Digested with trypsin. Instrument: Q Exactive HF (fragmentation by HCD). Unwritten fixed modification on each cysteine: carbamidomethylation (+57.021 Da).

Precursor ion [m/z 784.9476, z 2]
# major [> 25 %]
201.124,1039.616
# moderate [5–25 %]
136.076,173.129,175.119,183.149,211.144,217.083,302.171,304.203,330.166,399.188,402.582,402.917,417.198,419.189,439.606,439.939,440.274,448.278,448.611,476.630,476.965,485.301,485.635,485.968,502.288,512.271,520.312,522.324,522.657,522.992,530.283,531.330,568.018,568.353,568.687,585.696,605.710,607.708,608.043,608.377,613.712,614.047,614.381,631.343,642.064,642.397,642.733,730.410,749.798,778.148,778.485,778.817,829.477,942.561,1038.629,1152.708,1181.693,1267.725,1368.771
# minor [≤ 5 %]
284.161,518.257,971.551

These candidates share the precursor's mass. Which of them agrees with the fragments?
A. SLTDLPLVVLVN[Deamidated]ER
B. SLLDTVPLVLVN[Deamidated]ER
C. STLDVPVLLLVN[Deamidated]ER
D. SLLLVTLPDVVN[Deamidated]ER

Option A. Matched b and y ions: 16 for A, 10 for B, 8 for C and 5 for D.

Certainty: highly likely
Assigned peaks: 173.13 (a2); 175.12 (y1); 183.15 (LP-CO internal); 201.12 (b2); 211.14 (LP internal); 217.08 (TD internal); 284.16 (b3-H2O); 302.17 (b3); 330.17 (LTD internal); 399.19 (b4-H2O); 417.20 (b4); 419.19 (y3); 502.29 (a5); 512.27 (b5-H2O); 518.26 (y4); 520.31 (y9^2+); 530.28 (b5); 631.34 (y5); 730.41 (y6); 829.48 (y7); 942.56 (y8); 1039.62 (y9); 1152.71 (y10); 1267.73 (y11); 1368.77 (y12)